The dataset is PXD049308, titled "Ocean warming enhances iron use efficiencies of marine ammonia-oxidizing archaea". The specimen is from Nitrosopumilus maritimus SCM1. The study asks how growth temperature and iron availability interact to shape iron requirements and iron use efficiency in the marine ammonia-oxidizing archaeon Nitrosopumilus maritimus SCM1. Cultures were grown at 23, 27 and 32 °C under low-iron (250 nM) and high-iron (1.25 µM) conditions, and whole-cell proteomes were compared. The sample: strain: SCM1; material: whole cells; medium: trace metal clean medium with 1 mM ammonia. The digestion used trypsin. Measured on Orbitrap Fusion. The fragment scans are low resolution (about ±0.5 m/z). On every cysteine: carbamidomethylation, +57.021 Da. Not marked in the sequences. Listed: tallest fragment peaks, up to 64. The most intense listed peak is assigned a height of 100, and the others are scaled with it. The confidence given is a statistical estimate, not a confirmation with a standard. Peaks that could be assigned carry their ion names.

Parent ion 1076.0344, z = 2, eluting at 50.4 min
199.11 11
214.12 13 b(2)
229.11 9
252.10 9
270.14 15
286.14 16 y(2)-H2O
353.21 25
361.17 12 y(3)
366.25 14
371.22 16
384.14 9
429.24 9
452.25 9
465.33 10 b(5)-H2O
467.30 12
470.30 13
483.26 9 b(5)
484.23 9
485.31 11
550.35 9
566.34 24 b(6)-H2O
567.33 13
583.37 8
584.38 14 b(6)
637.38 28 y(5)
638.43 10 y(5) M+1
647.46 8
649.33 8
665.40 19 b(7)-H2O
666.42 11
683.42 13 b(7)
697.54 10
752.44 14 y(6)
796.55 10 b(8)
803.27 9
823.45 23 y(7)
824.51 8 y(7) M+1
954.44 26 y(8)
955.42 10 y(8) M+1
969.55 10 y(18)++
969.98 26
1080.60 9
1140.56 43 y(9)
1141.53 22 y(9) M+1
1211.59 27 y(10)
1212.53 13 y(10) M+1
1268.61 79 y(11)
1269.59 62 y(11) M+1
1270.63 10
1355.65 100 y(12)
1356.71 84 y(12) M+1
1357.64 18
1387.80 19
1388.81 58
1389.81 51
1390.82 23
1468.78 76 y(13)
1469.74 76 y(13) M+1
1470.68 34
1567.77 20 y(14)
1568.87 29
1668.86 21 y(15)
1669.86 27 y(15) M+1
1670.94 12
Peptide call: VNPTATVLSGAWMADYLGER
Assignment confidence: 0.99
Modified residues: none
Formula: C95H147N25O30S
Theoretical neutral mass: 2150.0466 Da
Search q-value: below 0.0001
Protein: Isocitrate dehydrogenase (NAD(+)) (Nmar_1379, A9A2N6)
Taxon: Nitrosopumilus maritimus
Measured neutral mass: 2150.054 Da